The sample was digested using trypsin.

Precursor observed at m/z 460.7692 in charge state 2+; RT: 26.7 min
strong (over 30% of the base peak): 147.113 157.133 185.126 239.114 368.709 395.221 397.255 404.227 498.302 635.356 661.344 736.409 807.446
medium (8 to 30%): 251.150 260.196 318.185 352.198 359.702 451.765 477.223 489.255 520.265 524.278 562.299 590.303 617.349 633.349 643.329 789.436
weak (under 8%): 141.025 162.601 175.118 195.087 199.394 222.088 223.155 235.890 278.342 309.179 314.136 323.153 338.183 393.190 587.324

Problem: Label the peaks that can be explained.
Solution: {"736.409": "y(6)", "807.446": "y(7)", "661.344": "b(6)", "498.302": "y(4)", "147.113": "y(1)", "635.356": "y(5)", "157.133": "a(2)", "404.227": "y(7)++", "239.114": "internal-TH", "185.126": "b(2)", "368.709": "y(6)++", "395.221": "y(7)-H2O++", "397.255": "y(3)", "318.185": "y(5)++", "260.196": "y(2)", "643.329": "b(6)-H2O", "477.223": "internal-THTH", "359.702": "y(6)-H2O++", "633.349": "a(6)", "789.436": "y(7)-H2O", "352.198": "internal-THI", "451.765": "p-H2O++", "251.150": "internal-HI", "489.255": "internal-HTHI", "617.349": "y(5)-H2O", "524.278": "b(5)", "223.155": "internal-HI-CO", "309.179": "y(5)-H2O++"}

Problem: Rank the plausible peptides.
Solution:
1. IATHTHIK 0.99

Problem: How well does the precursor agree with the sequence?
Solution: Error -0.1 ppm vs. calculated m/z 460.7693.

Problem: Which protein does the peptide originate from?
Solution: RuvB-like protein 1 (RIN1, Q9FMR9), residues 18 to 25 (not unique: other genes encoding it, 1).

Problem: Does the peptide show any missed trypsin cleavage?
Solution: No site was missed.